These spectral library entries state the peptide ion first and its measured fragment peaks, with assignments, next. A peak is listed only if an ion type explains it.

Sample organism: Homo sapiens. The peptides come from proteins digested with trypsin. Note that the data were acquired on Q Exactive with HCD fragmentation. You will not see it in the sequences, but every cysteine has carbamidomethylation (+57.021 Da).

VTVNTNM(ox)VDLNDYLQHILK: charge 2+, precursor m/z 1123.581
101.072   12% = imm. Q
110.072   72% = imm. H
129.103   46% = y1-H2O
130.087   25% = y1-NH3
136.076   22% = imm. Y
147.113   54% = y1
173.129   68% = a2
183.113   61% = b2-H2O
186.124   14% = internal-VN-CO
198.088   34% = internal-NT-H2O
201.124   100% = b2
214.119   40% = internal-VN
216.098   88% = internal-NT
223.156   30% = internal-HI-CO
242.150   15% = internal-LQ
242.186   11% = y2-H2O
247.111   11% = internal-M(ox)V
251.151   43% = internal-HI
260.197   57% = y2
262.086   33% = internal-NM(ox)
266.125   12% = internal-QH
282.182   80% = b3-H2O
297.157   26% = internal-TVN-H2O
315.167   48% = internal-TVN
343.162   11% = internal-DLN
361.155   13% = internal-NM(ox)V
363.134   24% = internal-TNM(ox)
364.237   17% = internal-HIL
373.282   47% = y3
379.210   28% = internal-LQH
396.225   11% = b4-H2O
414.236   26% = b4
416.216   18% = internal-TVNT
476.183   12% = internal-NM(ox)VD
477.177   34% = internal-NTNM(ox)
492.295   18% = internal-LQHI
497.273   19% = b5-H2O
510.342   96% = y4
515.285   15% = b5
611.314   15% = b6-H2O
612.303   11% = b6-NH3
621.373   21% = y5-NH3
638.400   45% = y5
751.488   39% = y6
758.352   14% = b7-H2O
759.336   17% = b7-NH3
776.361   18% = b7
914.548   52% = y7
965.482   14% = y16-NH3²⁺
1029.578   35% = y8
1143.618   64% = y9
1256.705   51% = y10
1353.713   11% = y11-H2O
1354.706   11% = y11-NH3
1371.731   88% = y11
1470.797   38% = y12
1553.832   14% = y13-CH4SO
How sure: 99%

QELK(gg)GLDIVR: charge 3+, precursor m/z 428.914
101.072   8% = a1
102.056   6% = imm. E
158.093   10% = y1-NH3
175.119   59% = y1
230.113   5% = a2
240.099   15% = b2-H2O
241.082   7% = b2-NH3
257.161   14% = y2-NH3
258.110   15% = b2
274.188   42% = y2
353.182   9% = b3-H2O
354.163   6% = b3-NH3
387.272   55% = y3
502.300   100% = y4
615.384   10% = y5
653.326   5% = b5-NH3
672.406   34% = y6
How sure: 99%

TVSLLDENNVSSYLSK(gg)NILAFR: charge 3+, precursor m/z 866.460
120.081   2% = imm. F
136.076   6% = imm. Y
173.129   100% = a2
175.119   10% = y1
183.113   1% = b2-H2O
187.108   2% = internal-VS
199.181   2% = internal-LL-CO
201.124   46% = b2
214.119   1% = internal-NV
217.082   1% = internal-DE-CO
227.176   1% = internal-LL
229.094   4% = internal-NN
229.119   2% = internal-LD
244.093   2% = internal-EN
245.077   3% = internal-DE
270.145   18% = b3-H2O
288.156   14% = b3
296.198   1% = internal-SLL-H2O
305.162   1% = y2-NH3
314.208   2% = internal-SLL
322.188   11% = y2
328.162   3% = internal-NNV
340.126   1% = internal-ENN-H2O
341.110   1% = internal-DEN-H2O
358.136   2% = internal-ENN
358.162   1% = internal-LDE
359.120   2% = internal-DEN
373.246   2% = a4
383.230   11% = b4-H2O
393.225   19% = y3
401.241   3% = b4
429.235   2% = internal-SLLD
457.205   1% = internal-ENNV
473.164   4% = internal-DENN
496.313   2% = b5-H2O
506.310   16% = y4
514.325   1% = b5
531.808   2% = y8²⁺
588.350   1% = y9²⁺
619.394   5% = y5
733.438   11% = y6
756.918   1% = y12²⁺
975.577   5% = y7
1062.608   12% = y8
1175.693   7% = y9
1338.758   4% = y10
1425.789   5% = y11
1512.821   12% = y12
1611.891   1% = y13
How sure: 99%